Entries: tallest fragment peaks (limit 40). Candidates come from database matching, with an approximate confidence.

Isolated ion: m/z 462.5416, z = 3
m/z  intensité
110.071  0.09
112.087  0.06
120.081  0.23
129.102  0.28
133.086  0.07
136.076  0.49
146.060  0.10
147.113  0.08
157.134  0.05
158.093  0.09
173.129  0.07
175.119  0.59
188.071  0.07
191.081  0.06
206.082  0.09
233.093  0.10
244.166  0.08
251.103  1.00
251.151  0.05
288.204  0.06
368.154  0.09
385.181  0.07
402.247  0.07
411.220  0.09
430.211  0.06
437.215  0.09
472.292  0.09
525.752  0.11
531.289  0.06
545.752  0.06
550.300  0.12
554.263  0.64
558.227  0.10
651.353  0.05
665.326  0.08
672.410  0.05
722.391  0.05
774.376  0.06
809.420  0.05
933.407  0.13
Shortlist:
#1 DYGGGDRDIFDR	0.99
Molecular formula: C58H84N18O22 | Calculated mass: 1384.6008 Da | Mass error: +1.6 ppm | Explained intensity: 63% | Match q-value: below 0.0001 | Organism: Toxoplasma gondii | Neutral mass: 1384.603 Da
Identified fragments:
Imm-R-NH3: 112.09
Imm-F: 120.08
Imm-Y: 136.08
y1-NH3: 158.09
y1: 175.12
a2: 251.10
y6++: 411.22
y3: 437.22
y9++: 525.75
y10-NH3++: 545.75
y4: 550.30
y10++: 554.26
y5: 665.33

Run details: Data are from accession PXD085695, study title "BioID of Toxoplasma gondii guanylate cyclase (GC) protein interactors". Species: Toxoplasma gondii RH. The sample: strain: RH; material: tachyzoites (purified from human foreskin fibroblasts); treatment: biotin 160 µM; time: 18 h; medium: D10 medium on human foreskin fibroblasts; extract: streptavidin pull-down of biotinylated proteins, on-bead trypsin digest. Enzyme used for proteolysis: trypsin. Instrument for these spectra: Q Exactive.